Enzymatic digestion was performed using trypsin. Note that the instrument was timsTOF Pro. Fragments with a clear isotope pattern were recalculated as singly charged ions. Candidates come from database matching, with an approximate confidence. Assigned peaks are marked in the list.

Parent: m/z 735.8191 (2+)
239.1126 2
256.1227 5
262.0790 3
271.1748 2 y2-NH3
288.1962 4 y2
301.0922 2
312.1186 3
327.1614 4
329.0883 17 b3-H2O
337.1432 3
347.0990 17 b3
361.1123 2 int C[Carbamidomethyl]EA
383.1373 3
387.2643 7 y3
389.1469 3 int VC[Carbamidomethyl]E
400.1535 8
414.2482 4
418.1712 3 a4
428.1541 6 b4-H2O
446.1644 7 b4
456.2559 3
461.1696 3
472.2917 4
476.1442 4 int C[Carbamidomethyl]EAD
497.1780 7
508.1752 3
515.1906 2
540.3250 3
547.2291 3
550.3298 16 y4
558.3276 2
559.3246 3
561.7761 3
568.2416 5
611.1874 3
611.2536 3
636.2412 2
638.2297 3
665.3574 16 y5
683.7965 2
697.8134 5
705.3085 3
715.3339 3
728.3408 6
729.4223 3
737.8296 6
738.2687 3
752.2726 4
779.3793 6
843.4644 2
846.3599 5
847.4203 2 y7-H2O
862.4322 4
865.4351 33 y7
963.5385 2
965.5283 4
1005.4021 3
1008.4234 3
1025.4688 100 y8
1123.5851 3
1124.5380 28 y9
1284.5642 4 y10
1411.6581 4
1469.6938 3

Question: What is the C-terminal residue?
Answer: Arginine, written R.

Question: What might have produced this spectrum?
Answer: EGC[Carbamidomethyl]VC[Carbamidomethyl]EADYVLR
Certainty: confident, 99%
Not ruled out: n/a